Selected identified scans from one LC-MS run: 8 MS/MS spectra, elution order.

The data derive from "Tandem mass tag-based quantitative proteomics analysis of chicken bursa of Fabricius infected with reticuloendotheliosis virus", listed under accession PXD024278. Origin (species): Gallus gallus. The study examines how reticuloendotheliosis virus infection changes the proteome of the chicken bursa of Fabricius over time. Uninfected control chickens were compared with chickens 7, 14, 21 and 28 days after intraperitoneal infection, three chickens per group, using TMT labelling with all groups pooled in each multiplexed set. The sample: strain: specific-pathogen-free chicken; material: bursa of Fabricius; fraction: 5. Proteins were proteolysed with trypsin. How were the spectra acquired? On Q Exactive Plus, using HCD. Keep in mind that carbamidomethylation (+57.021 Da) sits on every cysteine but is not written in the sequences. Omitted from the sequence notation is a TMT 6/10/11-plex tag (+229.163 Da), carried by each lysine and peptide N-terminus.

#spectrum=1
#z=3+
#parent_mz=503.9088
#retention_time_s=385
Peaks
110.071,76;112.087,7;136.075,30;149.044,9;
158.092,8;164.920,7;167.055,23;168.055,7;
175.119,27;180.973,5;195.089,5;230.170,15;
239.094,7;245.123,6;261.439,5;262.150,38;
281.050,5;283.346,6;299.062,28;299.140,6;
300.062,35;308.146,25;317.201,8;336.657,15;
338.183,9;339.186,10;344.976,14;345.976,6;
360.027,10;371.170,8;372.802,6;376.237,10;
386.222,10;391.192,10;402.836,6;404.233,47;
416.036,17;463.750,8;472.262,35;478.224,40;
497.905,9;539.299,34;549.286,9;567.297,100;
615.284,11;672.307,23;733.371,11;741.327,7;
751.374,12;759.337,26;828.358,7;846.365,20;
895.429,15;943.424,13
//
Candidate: SSYPSSGHSESR - 99%
Chemical formula: C59[13C]4H97N18[15N]O24 | Precursor mass error: -0.8 ppm | Share of listed intensity explained: 73% | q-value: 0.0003
Fragment matches:
m/z 567.297: b3
m/z 110.071: H immonium
m/z 404.233: b2
m/z 478.224: y4
m/z 262.150: y2
m/z 539.299: a3
m/z 136.075: Y immonium
m/z 175.119: y1
m/z 759.337: y7
m/z 308.146: y5^2
m/z 672.307: y6
m/z 846.365: y8
m/z 895.429: b7
m/z 336.657: y6^2
m/z 230.170: cleaved tag
m/z 943.424: y9
m/z 751.374: b5
m/z 615.284: y5
m/z 733.371: b5-H2O
m/z 376.237: a2
m/z 386.222: b2-H2O
m/z 391.192: y3
m/z 549.286: b3-H2O
m/z 497.905: precursor-H2O^3
m/z 317.201: b1
m/z 371.170: y7-H2O^2
m/z 158.092: y1-NH3
m/z 112.087: R-NH3 immonium
m/z 741.327: y7-H2O
m/z 828.358: y8-H2O
m/z 299.140: y5-H2O^2
m/z 245.123: y2-NH3
m/z 195.089: internal-GH

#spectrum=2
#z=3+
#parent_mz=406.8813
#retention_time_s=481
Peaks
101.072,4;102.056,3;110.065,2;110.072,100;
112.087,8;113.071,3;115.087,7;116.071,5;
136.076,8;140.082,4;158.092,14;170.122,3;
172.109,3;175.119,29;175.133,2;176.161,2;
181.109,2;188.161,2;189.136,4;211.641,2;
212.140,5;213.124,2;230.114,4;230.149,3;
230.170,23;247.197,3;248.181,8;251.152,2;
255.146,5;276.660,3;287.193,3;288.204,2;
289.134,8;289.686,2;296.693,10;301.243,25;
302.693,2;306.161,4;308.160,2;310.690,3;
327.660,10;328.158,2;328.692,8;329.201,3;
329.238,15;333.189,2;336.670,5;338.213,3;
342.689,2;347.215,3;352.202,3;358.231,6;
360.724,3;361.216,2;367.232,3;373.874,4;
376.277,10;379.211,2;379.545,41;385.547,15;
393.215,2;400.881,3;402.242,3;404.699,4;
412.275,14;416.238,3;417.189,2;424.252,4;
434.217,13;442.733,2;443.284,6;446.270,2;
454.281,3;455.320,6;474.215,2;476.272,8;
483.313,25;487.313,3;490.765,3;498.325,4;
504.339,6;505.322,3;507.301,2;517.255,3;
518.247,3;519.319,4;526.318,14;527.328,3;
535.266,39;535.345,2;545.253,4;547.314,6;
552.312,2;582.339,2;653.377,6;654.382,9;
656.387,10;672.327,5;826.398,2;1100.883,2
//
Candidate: VM(ox)AHTQMR - 99%
Chemical formula: C47[13C]4H88N15[15N]O14S2 | Precursor mass error: +0.7 ppm | Share of listed intensity explained: 56% | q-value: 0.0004
Fragment matches:
m/z 110.072: H immonium
m/z 535.266: y4
m/z 175.119: y1
m/z 301.243: a1
m/z 483.313: b3-CH4SO
m/z 230.170: cleaved tag
m/z 385.547: precursor-CH4SO^3
m/z 329.238: b1
m/z 158.092: y1-NH3
m/z 412.275: b2-CH4SO
m/z 434.217: y3
m/z 327.660: y5-H2O^2
m/z 112.087: R-NH3 immonium
m/z 476.272: b2
m/z 289.134: y2-NH3
m/z 547.314: b3
m/z 672.327: y5
m/z 336.670: y5^2
m/z 519.319: a3
m/z 306.161: y2
m/z 101.072: Q immonium
m/z 230.114: internal-TQ
m/z 400.881: precursor-H2O^3
m/z 517.255: y4-H2O
m/z 518.247: y4-NH3
m/z 342.689: b4^2
m/z 328.158: y5-NH3^2
m/z 826.398: y7-CH4SO
m/z 393.215: b5^2
m/z 417.189: y3-NH3

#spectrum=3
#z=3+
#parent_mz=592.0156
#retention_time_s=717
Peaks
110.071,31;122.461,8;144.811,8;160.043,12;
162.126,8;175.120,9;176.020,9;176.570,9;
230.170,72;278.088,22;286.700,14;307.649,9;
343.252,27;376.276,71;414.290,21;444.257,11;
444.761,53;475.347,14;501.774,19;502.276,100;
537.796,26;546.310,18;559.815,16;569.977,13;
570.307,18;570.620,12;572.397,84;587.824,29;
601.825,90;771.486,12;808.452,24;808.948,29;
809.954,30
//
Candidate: KEGDDAQPVK - 99%
Chemical formula: C69[13C]12H135N16[15N]3O24 | Precursor mass error: +0.5 ppm | Share of listed intensity explained: 58% | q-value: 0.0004
Fragment matches:
m/z 502.276: b5^2
m/z 601.825: b7^2
m/z 572.397: y3
m/z 230.170: cleaved tag
m/z 376.276: y1
m/z 444.761: b4^2
m/z 537.796: b6^2
m/z 475.347: y2
m/z 286.700: y3^2
m/z 771.486: y5

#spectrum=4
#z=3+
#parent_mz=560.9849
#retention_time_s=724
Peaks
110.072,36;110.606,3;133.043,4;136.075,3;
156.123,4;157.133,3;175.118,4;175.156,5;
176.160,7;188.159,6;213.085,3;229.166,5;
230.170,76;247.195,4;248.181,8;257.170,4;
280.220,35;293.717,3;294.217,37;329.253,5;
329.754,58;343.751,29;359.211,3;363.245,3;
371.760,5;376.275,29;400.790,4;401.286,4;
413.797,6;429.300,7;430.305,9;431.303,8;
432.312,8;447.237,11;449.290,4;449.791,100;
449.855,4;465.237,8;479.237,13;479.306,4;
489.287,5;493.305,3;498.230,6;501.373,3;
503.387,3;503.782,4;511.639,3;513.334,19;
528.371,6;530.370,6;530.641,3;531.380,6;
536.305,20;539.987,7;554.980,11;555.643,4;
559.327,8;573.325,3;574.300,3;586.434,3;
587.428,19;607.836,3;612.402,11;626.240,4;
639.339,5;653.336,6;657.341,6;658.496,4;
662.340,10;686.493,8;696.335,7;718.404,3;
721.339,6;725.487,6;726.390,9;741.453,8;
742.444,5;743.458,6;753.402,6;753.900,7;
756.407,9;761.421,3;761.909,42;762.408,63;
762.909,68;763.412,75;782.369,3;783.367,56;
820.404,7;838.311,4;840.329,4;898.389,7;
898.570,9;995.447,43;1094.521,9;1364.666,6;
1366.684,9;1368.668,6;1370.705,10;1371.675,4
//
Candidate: KVPDSCCK - 99%
Chemical formula: C63[13C]12H128N15[15N]3O20S2 | Precursor mass error: +1.3 ppm | Share of listed intensity explained: 38% | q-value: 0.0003
Fragment matches:
m/z 449.791: b4^2
m/z 230.170: cleaved tag
m/z 783.367: y4
m/z 995.447: y6
m/z 294.217: b1^2
m/z 343.751: b2^2
m/z 376.275: y1
m/z 536.305: y2
m/z 587.428: b1
m/z 554.980: precursor-H2O^3
m/z 1094.521: y7
m/z 898.570: b4
m/z 686.493: b2
m/z 696.335: y3
m/z 898.389: y5
m/z 498.230: y6^2
m/z 653.336: b7^2
m/z 658.496: a2
m/z 133.043: C(cam) immonium
m/z 573.325: b6^2
m/z 493.305: b5^2

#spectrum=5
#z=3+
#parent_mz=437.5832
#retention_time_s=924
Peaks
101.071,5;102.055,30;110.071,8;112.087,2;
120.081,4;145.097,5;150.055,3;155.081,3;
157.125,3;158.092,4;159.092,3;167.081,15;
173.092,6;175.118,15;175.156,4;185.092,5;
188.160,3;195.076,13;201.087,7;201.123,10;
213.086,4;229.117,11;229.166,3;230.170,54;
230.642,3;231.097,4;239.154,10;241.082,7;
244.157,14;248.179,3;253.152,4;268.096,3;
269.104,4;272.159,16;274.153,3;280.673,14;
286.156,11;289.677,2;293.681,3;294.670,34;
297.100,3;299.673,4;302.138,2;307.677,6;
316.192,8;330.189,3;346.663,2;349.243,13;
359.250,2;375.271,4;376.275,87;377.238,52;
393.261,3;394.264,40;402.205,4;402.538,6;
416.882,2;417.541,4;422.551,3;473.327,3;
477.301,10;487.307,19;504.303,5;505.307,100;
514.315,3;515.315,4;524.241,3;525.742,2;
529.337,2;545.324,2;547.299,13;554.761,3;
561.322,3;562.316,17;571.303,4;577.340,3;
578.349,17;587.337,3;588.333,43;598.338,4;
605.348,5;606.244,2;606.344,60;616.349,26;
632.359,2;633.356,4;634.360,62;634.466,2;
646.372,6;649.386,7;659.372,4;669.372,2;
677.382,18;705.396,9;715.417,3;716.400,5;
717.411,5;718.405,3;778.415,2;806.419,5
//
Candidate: FQTAEEK - 99%
Chemical formula: C53[13C]8H97N11[15N]2O18 | Precursor mass error: -0.5 ppm | Share of listed intensity explained: 51% | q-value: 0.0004
Fragment matches:
m/z 376.275: y1
m/z 634.360: y3
m/z 606.344: b3
m/z 230.170: cleaved tag
m/z 377.238: b1
m/z 588.333: b3-H2O
m/z 102.055: E immonium
m/z 616.349: y3-H2O
m/z 487.307: y2-H2O
m/z 677.382: b4
m/z 578.349: a3
m/z 244.157: y2-H2O^2
m/z 349.243: a1
m/z 477.301: a2
m/z 705.396: y4
m/z 649.386: a4
m/z 201.087: internal-AE
m/z 173.092: internal-TA
m/z 145.097: internal-TA-CO
m/z 806.419: b5
m/z 101.071: Q immonium
m/z 659.372: b4-H2O
m/z 120.081: F immonium
m/z 155.081: internal-TA-H2O
m/z 359.250: y1-NH3

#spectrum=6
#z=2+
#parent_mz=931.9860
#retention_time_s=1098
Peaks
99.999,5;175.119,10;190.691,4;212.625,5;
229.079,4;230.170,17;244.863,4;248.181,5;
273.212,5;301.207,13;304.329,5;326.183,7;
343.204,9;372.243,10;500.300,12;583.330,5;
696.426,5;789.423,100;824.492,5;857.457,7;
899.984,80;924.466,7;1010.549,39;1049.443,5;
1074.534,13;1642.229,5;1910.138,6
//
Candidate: AAQM(ox)LQADPYSVPAR - 90%
Chemical formula: C78[13C]4H132N21[15N]O25S | Precursor mass error: +0.8 ppm | Share of listed intensity explained: 81% | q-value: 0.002
Fragment matches:
m/z 789.423: y7
m/z 899.984: precursor-CH4SO^2
m/z 1010.549: b8-CH4SO
m/z 230.170: cleaved tag
m/z 1074.534: b8
m/z 301.207: b1
m/z 500.300: b3
m/z 175.119: y1
m/z 372.243: b2
m/z 343.204: y3
m/z 326.183: y3-NH3
m/z 273.212: a1
m/z 696.426: b5-CH4SO

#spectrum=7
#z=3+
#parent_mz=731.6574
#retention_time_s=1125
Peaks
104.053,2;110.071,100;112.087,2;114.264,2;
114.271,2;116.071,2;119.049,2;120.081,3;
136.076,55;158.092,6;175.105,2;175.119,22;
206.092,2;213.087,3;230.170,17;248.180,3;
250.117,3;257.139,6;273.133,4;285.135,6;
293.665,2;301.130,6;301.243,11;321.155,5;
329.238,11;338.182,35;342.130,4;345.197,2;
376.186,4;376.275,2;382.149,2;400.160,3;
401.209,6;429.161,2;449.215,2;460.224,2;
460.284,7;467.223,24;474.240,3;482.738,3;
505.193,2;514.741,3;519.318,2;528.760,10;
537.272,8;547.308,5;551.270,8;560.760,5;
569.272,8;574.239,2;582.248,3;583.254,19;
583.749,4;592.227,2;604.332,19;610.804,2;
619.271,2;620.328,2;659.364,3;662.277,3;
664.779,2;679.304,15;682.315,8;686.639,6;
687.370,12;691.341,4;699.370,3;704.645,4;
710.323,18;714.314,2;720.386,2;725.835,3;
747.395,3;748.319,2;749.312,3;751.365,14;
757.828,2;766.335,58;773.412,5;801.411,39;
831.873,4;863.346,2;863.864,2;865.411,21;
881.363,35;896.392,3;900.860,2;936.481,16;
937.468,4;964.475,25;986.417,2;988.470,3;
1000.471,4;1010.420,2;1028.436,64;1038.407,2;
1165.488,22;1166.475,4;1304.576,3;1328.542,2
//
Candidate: VMSGM(ox)NYHFDSPDEYR - 99%
Chemical formula: C92[13C]4H138N23[15N]O31S2 | Precursor mass error: -0.1 ppm | Share of listed intensity explained: 80% | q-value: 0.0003
Fragment matches:
m/z 110.071: H immonium
m/z 1028.436: y8
m/z 766.335: y6
m/z 136.076: Y immonium
m/z 801.411: b6-CH4SO
m/z 881.363: y7
m/z 338.182: y2
m/z 964.475: b7-CH4SO
m/z 467.223: y3
m/z 175.119: y1
m/z 1165.488: y9
m/z 865.411: b6
m/z 604.332: b4
m/z 583.254: y9^2
m/z 710.323: precursor-CH4SO^3
m/z 230.170: cleaved tag
m/z 679.304: y5
m/z 751.365: b5
m/z 687.370: b5-CH4SO
m/z 329.238: b1
m/z 301.243: a1
m/z 460.284: b2
m/z 257.139: internal-HF-CO
m/z 285.135: internal-HF
m/z 158.092: y1-NH3
m/z 301.130: internal-YH
m/z 547.308: b3
m/z 321.155: y2-NH3
m/z 273.133: internal-YH-CO
m/z 342.130: internal-PDE
m/z 400.160: internal-HFD
m/z 662.277: y5-NH3
m/z 749.312: y6-NH3
m/z 582.248: y4
m/z 213.087: internal-PD
m/z 120.081: F immonium
m/z 714.314: b10^2
m/z 104.053: M immonium
m/z 863.864: b13^2
m/z 1328.542: y10
m/z 429.161: internal-SPDE
m/z 449.215: y3-H2O
m/z 863.346: y7-H2O
m/z 748.319: y6-H2O
m/z 1010.420: y8-H2O
m/z 574.239: y9-H2O^2
m/z 505.193: internal-PDEY
m/z 664.779: y10^2
m/z 757.828: b11^2
m/z 519.318: a3
m/z 112.087: R-NH3 immonium

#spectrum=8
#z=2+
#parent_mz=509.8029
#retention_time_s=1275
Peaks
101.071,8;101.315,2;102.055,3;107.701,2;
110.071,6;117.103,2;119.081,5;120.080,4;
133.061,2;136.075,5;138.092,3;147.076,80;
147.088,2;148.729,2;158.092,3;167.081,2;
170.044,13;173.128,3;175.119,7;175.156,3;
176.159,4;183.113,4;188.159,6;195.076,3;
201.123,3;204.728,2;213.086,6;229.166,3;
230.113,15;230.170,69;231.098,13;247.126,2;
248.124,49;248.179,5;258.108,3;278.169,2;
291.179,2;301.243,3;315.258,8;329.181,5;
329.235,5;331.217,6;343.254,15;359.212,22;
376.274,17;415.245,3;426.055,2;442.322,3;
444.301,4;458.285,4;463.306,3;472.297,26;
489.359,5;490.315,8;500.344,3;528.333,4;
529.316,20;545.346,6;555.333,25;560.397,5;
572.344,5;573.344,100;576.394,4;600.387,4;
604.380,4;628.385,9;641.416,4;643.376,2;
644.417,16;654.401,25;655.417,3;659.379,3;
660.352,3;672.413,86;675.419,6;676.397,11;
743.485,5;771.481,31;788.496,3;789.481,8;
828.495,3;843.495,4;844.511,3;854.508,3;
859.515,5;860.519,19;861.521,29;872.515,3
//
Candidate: ELTVVTQ - 99%
Chemical formula: C42[13C]4H80N9[15N]O15 | Precursor mass error: +0.3 ppm | Share of listed intensity explained: 64% | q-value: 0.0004
Fragment matches:
m/z 573.344: b3
m/z 672.413: b4
m/z 147.076: y1
m/z 230.170: cleaved tag
m/z 248.124: y2
m/z 771.481: b5
m/z 472.297: b2
m/z 654.401: b4-H2O
m/z 555.333: b3-H2O
m/z 359.212: b1
m/z 644.417: a4
m/z 230.113: y2-H2O
m/z 231.098: y2-NH3
m/z 101.071: Q immonium
m/z 545.346: a3
m/z 331.217: a1
m/z 743.485: a5
m/z 329.181: y3-H2O
m/z 444.301: a2
m/z 183.113: internal-TV-H2O
m/z 201.123: internal-TV
m/z 173.128: internal-TV-CO
m/z 102.055: E immonium